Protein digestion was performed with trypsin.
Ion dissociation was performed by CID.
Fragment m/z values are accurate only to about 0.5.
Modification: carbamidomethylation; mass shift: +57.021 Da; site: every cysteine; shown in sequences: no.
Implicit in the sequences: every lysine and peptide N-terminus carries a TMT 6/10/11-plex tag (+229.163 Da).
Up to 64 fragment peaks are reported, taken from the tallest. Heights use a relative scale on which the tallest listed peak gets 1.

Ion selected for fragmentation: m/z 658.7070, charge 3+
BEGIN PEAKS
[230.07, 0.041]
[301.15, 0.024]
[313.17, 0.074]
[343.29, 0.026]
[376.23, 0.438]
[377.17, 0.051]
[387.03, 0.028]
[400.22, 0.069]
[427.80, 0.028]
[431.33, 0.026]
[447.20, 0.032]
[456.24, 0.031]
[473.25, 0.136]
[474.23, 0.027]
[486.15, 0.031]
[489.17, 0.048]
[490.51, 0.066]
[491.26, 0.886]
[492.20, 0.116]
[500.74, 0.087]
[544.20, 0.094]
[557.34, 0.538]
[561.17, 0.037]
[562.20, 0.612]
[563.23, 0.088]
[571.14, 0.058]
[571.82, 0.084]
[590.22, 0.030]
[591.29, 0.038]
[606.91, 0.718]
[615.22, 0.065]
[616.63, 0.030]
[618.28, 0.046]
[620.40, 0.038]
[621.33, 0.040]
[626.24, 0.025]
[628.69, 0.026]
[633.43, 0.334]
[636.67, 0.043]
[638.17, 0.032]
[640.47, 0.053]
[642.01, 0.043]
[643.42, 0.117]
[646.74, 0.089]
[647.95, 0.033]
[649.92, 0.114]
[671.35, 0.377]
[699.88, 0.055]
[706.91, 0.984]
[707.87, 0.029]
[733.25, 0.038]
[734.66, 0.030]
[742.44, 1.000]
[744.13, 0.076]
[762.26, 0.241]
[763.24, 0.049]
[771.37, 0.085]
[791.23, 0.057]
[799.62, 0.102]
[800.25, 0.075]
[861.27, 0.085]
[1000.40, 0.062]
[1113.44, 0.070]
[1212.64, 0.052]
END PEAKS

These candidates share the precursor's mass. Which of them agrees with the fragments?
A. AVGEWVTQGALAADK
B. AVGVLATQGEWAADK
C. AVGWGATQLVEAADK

AVGWGATQLVEAADK, listed as C. In terms of matched b and y ions, the counts are 6 for A, 7 for B and 15 for C.

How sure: confident
Labelled peaks: b1 (301.15); y1 (376.23); y1 13C (377.17); b2 (400.22); y6^2 (431.33); y2-H2O (473.25); y2 (491.26); y2 13C (492.20); b8^2 (500.74); y3-H2O (544.20); b9^2 (557.34); y3 (562.20); y3 13C (563.23); b10^2 (606.91); y4 (633.43); b4 (643.42); b11^2 (671.35); b12^2 (706.91); b13^2 (742.44); y5 (762.26); y5 13C (763.24); b6 (771.37); b14^2 (799.62); y6 (861.27); b8 (1000.40); b9 (1113.44); b10 (1212.64)